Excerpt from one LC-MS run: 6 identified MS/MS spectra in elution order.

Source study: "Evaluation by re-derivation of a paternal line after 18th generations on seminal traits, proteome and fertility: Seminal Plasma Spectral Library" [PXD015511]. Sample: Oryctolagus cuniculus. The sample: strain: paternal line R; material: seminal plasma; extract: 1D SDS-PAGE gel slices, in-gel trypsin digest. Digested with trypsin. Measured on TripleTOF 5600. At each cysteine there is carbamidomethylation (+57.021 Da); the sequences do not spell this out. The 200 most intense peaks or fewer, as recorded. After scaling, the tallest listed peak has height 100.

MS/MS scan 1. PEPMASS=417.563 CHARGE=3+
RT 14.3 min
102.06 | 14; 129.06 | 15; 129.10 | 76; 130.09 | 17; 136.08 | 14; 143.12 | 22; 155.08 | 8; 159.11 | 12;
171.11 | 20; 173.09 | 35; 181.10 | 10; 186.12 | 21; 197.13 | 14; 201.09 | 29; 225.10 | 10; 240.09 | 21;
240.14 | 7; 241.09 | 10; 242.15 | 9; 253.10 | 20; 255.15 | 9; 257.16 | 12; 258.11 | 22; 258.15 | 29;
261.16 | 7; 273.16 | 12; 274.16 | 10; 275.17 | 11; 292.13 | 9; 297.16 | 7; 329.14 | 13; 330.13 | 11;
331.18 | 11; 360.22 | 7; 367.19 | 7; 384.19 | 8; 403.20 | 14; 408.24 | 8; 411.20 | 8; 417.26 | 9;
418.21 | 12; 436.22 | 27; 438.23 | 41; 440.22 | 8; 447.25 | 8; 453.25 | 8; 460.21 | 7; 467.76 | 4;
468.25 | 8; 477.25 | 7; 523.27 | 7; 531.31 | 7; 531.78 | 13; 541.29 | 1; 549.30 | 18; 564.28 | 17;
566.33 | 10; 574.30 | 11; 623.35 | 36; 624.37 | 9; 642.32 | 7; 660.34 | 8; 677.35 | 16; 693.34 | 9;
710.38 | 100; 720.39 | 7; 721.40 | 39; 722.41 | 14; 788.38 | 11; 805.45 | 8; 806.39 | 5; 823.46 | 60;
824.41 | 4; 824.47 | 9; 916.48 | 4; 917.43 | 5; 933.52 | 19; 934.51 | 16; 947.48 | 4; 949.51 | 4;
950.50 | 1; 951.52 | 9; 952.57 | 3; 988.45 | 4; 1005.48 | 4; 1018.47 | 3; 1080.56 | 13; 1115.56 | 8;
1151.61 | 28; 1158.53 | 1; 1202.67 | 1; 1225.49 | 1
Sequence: VAEQLSGKYQK 0.99
Protein's organism: Oryctolagus cuniculus | Order not shown by the fragments: Q10-K11
Marked peaks:
710.38: y6+
129.10: y1-H2O+
823.46: y7+
438.23: y3+
623.35: y5+
258.15: y2-NH3+
1151.61: y10+
436.22: SGKY internal
143.12: a2+
171.11: b2+
933.52: y8-H2O+
549.30: y4-NH3+
934.51: y8-NH3+
102.06: imm(E)
136.08: imm(Y)
531.78: y9-H2O++
1080.56: y9+
329.14: AEQ internal
257.16: y2-H2O+
275.17: y2+
566.33: y4+
951.52: y8+
805.45: y7-H2O+
477.25: GKYQ internal
467.76: y8-NH3++
541.29: b5+

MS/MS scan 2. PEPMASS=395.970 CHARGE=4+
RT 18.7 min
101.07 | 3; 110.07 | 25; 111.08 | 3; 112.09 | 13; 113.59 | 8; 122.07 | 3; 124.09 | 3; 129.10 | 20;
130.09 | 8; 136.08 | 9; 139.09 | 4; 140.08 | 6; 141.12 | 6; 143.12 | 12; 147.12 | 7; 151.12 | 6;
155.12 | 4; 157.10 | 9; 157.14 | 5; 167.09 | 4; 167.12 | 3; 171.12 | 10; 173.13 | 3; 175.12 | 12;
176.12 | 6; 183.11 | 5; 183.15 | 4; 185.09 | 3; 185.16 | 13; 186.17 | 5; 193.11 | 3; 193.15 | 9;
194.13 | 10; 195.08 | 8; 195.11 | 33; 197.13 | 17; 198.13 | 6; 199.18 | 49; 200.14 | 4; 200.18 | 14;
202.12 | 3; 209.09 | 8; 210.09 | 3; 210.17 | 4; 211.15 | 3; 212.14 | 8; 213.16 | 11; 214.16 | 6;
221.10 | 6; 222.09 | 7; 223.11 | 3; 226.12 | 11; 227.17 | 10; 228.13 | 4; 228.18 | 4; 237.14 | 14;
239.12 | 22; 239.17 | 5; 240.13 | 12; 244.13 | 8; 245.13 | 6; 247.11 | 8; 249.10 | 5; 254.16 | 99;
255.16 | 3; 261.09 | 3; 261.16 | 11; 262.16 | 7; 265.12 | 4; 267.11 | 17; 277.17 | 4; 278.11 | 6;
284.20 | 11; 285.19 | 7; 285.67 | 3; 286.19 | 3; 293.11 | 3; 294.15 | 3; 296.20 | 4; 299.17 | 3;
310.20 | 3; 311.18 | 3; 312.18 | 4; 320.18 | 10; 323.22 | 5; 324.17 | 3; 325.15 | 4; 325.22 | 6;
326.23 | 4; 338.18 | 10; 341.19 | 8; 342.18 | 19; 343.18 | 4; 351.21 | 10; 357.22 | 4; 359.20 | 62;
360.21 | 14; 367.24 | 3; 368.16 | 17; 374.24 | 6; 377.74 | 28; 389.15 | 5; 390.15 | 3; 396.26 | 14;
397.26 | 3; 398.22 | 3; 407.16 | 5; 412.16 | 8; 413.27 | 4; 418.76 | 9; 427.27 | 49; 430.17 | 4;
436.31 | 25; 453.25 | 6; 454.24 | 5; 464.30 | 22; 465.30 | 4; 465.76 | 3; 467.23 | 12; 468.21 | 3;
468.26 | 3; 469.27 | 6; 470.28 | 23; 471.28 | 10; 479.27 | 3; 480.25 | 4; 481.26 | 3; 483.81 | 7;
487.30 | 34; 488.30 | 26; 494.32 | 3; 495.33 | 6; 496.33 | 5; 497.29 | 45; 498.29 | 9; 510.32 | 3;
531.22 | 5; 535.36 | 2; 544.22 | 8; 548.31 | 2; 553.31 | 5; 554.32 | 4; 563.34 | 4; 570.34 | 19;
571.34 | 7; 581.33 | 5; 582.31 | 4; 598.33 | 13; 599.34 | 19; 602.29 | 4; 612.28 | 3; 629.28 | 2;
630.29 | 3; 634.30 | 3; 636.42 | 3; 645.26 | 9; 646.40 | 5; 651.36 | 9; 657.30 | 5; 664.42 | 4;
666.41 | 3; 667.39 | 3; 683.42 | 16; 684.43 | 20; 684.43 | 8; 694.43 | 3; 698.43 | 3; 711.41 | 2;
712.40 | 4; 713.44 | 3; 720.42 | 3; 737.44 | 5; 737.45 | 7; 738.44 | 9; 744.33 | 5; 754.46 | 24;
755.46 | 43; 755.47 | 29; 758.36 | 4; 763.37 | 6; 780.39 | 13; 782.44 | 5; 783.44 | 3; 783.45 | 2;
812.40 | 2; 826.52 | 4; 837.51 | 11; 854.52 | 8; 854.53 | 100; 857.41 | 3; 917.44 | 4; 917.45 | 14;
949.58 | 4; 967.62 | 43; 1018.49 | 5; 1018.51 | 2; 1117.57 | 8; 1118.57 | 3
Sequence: RPPIVTHEYNLNK 0.99
Order not shown by the fragments: R1-P2, Y9-N10
Marked peaks:
254.16: b2+
436.31: a4+
110.07: imm(H)
470.28: y4-H2O+
464.30: b4+
129.10: y1-H2O+
237.14: b2-NH3+
917.45: y7+
112.09: imm(R-NH3)
780.39: y6+
261.16: y2+
351.21: b3+
471.28: y4-H2O+ M+1
651.36: y5+
136.08: imm(Y)
130.09: y1-NH3+
244.13: y2-NH3+
1117.57: y9+
147.12: y1+
763.37: y6-NH3+
374.24: y3+
323.22: a3+
1018.49: y8+
646.40: b6-H2O+
465.30: b4+ M+1
664.42: b6+
357.22: y3-NH3+
255.16: b2+ M+1
636.42: a6+
465.76: b8++
1118.57: y9+ M+1

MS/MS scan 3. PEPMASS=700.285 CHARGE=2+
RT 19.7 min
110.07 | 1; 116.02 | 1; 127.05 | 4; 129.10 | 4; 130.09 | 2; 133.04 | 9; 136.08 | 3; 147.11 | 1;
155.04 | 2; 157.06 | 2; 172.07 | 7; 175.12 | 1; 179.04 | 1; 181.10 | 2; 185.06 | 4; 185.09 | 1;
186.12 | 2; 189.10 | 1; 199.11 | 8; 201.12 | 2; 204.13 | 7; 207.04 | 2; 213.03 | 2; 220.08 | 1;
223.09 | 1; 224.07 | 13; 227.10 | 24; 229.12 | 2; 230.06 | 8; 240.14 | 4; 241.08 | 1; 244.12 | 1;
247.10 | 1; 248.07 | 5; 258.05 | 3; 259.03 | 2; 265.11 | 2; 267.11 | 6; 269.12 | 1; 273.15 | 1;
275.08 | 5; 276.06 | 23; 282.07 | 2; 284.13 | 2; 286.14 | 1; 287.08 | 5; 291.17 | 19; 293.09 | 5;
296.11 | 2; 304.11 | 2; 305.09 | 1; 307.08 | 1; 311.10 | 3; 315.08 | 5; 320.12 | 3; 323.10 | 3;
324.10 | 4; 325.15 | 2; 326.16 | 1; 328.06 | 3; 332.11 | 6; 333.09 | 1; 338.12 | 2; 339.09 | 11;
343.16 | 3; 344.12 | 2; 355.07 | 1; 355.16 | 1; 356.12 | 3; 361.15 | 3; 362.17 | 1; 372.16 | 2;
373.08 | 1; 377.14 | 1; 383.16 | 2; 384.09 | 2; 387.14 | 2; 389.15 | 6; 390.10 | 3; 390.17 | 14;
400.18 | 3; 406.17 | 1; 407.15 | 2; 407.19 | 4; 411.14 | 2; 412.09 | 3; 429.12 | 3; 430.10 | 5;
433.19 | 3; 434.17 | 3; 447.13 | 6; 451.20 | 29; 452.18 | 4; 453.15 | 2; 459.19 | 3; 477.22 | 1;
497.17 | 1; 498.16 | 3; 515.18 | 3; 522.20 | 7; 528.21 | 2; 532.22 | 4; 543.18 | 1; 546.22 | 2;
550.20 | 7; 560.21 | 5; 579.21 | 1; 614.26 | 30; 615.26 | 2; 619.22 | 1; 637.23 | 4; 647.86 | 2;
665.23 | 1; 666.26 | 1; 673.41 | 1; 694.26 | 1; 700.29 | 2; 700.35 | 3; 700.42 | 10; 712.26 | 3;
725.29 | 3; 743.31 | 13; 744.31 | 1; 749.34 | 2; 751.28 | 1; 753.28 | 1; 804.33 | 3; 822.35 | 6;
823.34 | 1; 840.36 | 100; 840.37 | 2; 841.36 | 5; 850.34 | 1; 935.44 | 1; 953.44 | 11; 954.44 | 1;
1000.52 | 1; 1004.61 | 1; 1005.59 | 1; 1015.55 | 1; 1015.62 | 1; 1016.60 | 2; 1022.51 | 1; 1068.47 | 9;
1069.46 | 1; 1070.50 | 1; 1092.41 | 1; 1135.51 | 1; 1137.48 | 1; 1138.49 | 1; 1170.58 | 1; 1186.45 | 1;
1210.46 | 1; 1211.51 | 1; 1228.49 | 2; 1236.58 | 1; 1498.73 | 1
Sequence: GNCDLPEYCSGK 0.99
Order not shown by the fragments: G1-N2
Marked peaks:
840.36: y7+
614.26: y5+
451.20: y4+
227.10: PE internal
276.06: CD internal
291.17: y3+
390.17: PEY internal
743.31: y6+
953.44: y8+
133.04: imm(C(cam))
1068.47: y9+
199.11: PE-CO internal
204.13: y2+
550.20: PEYC internal
172.07: b2+
389.15: CDL internal
447.13: b4+
822.35: y7-H2O+
332.11: b3+
248.07: CS internal
287.08: CSG-H2O internal
841.36: y7+ M+1
430.10: b4-NH3+
315.08: b3-NH3+
275.08: NC internal
560.21: b5+
637.23: PEYCS internal
129.10: y1-H2O+
324.10: YC internal
532.22: a5+
433.19: y4-H2O+
136.08: imm(Y)
725.29: y6-H2O+
429.12: b4-H2O+
434.17: y4-NH3+
155.04: b2-NH3+
615.26: y5+ M+1
186.12: y2-H2O+
1228.49: y10+
304.11: a3+
130.09: y1-NH3+
201.12: DL-CO internal
229.12: DL internal
543.18: b5-NH3+
147.11: y1+
305.09: CSG internal
935.44: y8-H2O+
273.15: y3-H2O+
477.22: y8++
823.34: y7-NH3+
744.31: y6+ M+1
954.44: y8+ M+1

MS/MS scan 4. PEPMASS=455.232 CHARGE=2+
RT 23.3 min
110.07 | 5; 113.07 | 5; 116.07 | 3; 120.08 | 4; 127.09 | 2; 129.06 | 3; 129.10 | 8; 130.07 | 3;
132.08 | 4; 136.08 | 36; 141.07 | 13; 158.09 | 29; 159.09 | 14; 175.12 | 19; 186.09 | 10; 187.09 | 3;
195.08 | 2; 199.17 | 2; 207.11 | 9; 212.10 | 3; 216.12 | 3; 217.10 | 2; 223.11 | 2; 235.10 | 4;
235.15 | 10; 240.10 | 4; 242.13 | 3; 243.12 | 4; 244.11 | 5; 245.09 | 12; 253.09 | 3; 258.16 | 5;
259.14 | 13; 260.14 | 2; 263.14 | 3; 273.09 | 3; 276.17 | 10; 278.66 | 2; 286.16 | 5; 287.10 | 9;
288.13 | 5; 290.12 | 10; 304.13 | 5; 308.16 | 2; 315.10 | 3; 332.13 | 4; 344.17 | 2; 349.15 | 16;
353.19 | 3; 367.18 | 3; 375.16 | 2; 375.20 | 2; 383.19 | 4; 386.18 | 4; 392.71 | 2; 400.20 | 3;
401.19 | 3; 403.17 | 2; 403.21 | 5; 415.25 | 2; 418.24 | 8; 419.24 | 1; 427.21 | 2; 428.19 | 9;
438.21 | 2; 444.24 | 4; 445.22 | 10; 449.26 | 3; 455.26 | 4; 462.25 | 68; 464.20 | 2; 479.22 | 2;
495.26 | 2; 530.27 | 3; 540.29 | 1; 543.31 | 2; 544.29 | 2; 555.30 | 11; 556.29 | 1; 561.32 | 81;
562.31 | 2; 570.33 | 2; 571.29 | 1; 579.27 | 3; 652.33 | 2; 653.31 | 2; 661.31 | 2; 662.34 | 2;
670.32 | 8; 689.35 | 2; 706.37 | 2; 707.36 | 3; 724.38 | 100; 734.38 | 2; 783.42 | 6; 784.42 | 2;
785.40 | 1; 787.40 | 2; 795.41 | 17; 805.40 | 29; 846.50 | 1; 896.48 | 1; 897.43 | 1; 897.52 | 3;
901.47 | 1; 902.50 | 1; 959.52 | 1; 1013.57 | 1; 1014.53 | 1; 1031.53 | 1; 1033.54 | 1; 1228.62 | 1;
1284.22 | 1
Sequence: NAYVWTR 0.99
Protein's organism: Oryctolagus cuniculus | Order not shown by the fragments: none
Marked peaks:
724.38: y5+
561.32: y4+
462.25: y3+
136.08: imm(Y)
158.09: a2+
175.12: y1+
795.41: y6+
349.15: b3+
159.09: imm(W)
259.14: y2-NH3+
445.22: y3-NH3+
276.17: y2+
186.09: b2+
288.13: WT internal
286.16: VW internal
258.16: y2-H2O+
332.13: b3-NH3+
444.24: y3-H2O+
707.36: y5-NH3+
544.29: y4-NH3+
543.31: y4-H2O+
706.37: y5-H2O+

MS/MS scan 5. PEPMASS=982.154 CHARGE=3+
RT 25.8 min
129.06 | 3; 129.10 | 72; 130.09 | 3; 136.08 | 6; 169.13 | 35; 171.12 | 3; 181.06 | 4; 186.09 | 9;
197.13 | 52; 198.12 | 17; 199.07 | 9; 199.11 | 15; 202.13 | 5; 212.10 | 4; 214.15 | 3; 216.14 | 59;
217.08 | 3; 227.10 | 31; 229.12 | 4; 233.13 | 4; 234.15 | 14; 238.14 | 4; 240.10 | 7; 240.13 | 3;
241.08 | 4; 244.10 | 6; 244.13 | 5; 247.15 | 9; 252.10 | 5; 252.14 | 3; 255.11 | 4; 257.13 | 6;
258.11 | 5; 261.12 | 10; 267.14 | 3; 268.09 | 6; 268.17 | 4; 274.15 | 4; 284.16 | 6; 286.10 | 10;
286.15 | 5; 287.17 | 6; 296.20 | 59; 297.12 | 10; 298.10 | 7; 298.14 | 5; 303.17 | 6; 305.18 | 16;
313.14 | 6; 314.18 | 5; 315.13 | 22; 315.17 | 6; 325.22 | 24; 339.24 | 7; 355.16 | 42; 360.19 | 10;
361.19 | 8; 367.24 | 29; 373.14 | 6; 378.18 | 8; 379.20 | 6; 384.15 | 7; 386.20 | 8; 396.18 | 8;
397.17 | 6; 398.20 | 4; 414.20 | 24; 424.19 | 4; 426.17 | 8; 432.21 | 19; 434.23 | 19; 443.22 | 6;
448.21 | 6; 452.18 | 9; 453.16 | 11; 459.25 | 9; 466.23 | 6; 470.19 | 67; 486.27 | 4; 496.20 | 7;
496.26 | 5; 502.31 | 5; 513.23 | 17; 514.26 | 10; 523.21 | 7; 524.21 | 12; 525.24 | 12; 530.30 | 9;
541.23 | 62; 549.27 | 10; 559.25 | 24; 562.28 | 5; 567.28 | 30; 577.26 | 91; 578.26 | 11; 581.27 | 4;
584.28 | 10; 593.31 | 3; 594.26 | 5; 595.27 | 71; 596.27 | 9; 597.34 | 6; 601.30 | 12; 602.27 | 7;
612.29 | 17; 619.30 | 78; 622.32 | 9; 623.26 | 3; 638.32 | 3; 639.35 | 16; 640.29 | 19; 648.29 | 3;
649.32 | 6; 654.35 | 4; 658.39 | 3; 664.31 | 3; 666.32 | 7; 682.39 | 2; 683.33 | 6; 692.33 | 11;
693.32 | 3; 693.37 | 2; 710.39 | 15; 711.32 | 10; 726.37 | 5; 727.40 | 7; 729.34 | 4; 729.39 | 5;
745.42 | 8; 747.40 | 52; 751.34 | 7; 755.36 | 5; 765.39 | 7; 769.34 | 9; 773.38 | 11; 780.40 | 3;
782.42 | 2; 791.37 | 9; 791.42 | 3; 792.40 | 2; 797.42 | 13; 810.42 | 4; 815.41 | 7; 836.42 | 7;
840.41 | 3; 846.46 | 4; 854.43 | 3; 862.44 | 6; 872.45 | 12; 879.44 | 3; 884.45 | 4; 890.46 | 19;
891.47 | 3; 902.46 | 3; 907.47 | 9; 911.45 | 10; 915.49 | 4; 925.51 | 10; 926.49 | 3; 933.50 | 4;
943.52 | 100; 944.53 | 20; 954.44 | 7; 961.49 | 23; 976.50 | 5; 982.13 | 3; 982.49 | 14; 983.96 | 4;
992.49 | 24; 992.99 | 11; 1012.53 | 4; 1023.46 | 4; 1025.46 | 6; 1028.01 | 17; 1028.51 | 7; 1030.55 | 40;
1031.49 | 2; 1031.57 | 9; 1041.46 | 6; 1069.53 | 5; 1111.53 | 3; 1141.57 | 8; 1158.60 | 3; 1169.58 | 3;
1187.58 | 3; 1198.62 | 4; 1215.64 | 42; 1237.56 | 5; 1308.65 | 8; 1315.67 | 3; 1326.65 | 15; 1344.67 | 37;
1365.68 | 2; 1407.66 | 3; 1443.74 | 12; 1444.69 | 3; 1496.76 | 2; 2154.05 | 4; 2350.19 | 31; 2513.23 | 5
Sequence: ESSKYPVVAPEQDAVEGQSPVKGQEASK 0.99
Order not shown by the fragments: E1-S2, S3-K4, P10-E11, D13-A14, S27-K28
Marked peaks:
943.52: y9+
577.26: b5-H2O+
619.30: y6+
129.10: y1-H2O+
595.27: b5+
470.19: PEQD internal
541.23: PEQDA internal
296.20: PVV internal
216.14: y2-H2O+
747.40: y7+
197.13: PV internal
1215.64: y12+
355.16: PEQ internal
1030.55: y10+
1344.67: y13+
169.13: PV-CO internal
227.10: PE internal
2350.19: y23+
567.28: a5+
367.24: PVVA internal
992.49: y19++
414.20: b4-H2O+
325.22: PVK internal
961.49: b9+
315.13: QDA internal
944.53: y9+ M+1
640.29: PEQDAV internal
890.46: b8+
434.23: y4+
432.21: b4+
1028.01: y20++
639.35: PVKGQE internal
305.18: y3+
1326.65: y13-H2O+
199.11: PE-CO internal
234.15: y2+
1443.74: y14+
872.45: b8-H2O+
601.30: y6-H2O+
773.38: b7-H2O+
992.99: y19++ M+1
578.26: b5-H2O+ M+1
692.33: b6+
261.12: YP internal
360.19: YPV internal
286.10: b3-H2O+
925.51: y9-H2O+
199.07: b2-H2O+
186.09: GQ internal
361.19: SKY-H2O internal
1141.57: y11-NH3+
602.27: y6-NH3+
815.41: y16++
1028.51: y20++ M+1
303.17: SSK internal
466.23: SSKY internal
443.22: KGQE internal
373.14: EQD internal
284.16: SPV internal
136.08: imm(Y)
379.20: SKY internal
244.10: QD internal
287.17: y3-H2O+
649.32: b12-H2O++
562.28: y5+
729.39: y7-H2O+
2513.23: y24+
976.50: parent-NH3+++
314.18: KGQ internal
298.14: b5++
1012.53: y10-H2O+
2154.05: y21+
846.46: y8+
233.13: YP-CO internal
1198.62: y12-NH3+
229.12: VE internal
983.96: y19-NH3++
1158.60: y11+
130.09: y1-NH3+
1187.58: b11+
217.08: b2+
926.49: y9-NH3+
879.44: y17++
891.47: b8+ M+1
1315.67: b12+
1169.58: b11-H2O+
1496.76: y15-H2O+

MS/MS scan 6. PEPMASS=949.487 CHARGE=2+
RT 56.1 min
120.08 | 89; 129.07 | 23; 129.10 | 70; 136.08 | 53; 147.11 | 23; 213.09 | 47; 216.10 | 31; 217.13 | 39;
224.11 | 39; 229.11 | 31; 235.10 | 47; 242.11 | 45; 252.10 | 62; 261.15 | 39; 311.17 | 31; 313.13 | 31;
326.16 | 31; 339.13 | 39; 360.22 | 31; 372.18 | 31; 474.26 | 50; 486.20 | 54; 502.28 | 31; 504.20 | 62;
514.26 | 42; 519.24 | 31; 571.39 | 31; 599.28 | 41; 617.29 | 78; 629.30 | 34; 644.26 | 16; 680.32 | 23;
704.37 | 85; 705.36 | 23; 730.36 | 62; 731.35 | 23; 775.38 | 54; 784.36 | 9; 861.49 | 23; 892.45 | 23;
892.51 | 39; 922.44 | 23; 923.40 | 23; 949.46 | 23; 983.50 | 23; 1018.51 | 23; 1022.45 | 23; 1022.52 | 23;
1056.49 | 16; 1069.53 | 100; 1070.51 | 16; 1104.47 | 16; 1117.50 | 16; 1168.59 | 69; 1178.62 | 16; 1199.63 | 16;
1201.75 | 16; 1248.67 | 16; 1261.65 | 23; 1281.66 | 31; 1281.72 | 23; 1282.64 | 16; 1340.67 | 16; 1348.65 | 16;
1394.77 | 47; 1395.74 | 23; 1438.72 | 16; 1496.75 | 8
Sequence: DPGSFLLVFFAGKEQDK 0.90
Protein's organism: Oryctolagus cuniculus | Order not shown by the fragments: D1-F5, G12-K13, E14-K17
Marked peaks:
1069.53: y9+
120.08: imm(F)
704.37: y6+
617.29: b6+
1168.59: y10+
252.10: b3-H2O+
504.20: b5+
730.36: b7+
486.20: b5-H2O+
775.38: y7+
1394.77: y12+
242.11: a3+
599.28: b6-H2O+
339.13: b4-H2O+
1281.66: y11+
360.22: LVF internal
372.18: y3-H2O+
519.24: y4+